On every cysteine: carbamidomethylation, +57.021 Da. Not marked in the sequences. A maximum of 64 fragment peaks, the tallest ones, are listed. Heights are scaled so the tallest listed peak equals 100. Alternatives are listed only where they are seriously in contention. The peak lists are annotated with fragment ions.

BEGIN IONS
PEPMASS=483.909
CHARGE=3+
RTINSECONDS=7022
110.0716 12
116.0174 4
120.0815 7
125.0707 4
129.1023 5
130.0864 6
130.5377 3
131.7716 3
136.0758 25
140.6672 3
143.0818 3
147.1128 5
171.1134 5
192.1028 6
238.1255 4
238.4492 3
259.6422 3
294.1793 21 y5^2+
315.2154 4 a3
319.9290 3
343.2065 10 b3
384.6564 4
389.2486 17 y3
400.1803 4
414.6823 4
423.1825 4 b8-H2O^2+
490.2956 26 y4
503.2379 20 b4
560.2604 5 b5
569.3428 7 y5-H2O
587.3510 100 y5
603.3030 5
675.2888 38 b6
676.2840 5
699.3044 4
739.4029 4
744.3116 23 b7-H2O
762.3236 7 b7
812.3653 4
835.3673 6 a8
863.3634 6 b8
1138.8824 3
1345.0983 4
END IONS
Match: RSVCGDSTPTLTR [99%]
Chemical formula: C57H100N20O22S
Bond coverage: 8 of 12
Order not fixed by the main ion series: R1-V3, L11-R13

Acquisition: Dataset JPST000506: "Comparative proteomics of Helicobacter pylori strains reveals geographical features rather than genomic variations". Sample conditions: organism: Helicobacter pylori. The proteins had been digested by trypsin.